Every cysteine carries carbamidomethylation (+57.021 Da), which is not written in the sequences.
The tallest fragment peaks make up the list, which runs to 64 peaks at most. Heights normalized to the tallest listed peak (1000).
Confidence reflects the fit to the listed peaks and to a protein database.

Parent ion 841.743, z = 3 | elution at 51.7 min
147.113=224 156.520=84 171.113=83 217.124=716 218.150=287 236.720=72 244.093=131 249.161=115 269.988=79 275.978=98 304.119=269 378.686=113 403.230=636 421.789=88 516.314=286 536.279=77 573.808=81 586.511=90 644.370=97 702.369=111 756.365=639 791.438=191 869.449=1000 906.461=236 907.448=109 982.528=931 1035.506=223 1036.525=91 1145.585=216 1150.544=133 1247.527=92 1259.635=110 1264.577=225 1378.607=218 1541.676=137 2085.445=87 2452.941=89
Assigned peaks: {"147.113": "y1", "171.113": "IG internal", "218.150": "y2", "244.093": "EN internal", "378.686": "b7++", "403.230": "y4", "516.314": "y5", "644.370": "y6", "756.365": "b7", "791.438": "y7", "869.449": "b8", "906.461": "y8", "982.528": "b9", "1035.506": "y9", "1145.585": "b10", "1150.544": "y10", "1259.635": "b11", "1264.577": "y11", "1378.607": "y12", "1541.676": "y13"}
Candidate: TSRPENAIIYNNN(+0.98)EDFQIGQAK (prob. 0.95); or TSRPENAIIYNN(+0.98)NEDFQIGQAK (prob. 0.05)
Modifications: deamidation on N13
Monoisotopic mass: 2522.2037 Da
Intensity explained: 72%
Bonds covered: 14 of 21
Organism: Bos taurus
Measured neutral mass: 2522.207 Da
Order not fixed by the main ion series: T1-A7, G19-Q20

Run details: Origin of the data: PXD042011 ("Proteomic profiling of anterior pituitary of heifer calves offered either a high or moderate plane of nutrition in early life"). The sample derives from Bos taurus. Sample details: material: anterior pituitary; treatment: high plane of nutrition; time: 21 weeks of age. Cleaved with trypsin. Precursors were fragmented using HCD; instrument: Q Exactive HF.